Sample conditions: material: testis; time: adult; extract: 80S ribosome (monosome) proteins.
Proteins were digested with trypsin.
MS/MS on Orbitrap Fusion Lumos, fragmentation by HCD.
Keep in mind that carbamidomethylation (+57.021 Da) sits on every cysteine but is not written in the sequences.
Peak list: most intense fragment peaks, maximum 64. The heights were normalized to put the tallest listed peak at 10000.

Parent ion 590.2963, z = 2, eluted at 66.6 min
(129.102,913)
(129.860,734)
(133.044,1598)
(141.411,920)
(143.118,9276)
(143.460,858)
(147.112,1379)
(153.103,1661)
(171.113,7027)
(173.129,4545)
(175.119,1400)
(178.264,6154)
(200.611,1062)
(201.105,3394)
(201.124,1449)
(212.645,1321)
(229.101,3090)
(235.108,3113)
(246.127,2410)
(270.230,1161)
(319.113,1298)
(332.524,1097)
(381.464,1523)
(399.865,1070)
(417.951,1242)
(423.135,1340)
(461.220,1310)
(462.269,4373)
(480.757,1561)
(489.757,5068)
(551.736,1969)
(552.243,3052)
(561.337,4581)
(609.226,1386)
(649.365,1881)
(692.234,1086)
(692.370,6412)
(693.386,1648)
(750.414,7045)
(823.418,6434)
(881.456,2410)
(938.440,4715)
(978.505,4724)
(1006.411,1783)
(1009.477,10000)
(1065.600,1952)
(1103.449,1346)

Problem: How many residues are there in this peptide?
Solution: The peptide has 11 residues.

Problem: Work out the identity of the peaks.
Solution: 175.119: y1 +R; 462.269: y4 +SSI; 561.337: y5 +V; 692.370: y6 +M; 823.418: y7 +M; 938.440: y8 +D; 1009.477: y9 +A; 171.113: b2 +GI; 461.220: y8-NH3^2; 153.103: b2-H2O; 143.118: a2; 173.129: SI-CO internal; 201.124: SI internal

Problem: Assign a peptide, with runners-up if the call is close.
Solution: GIADMMVSSIR (99%)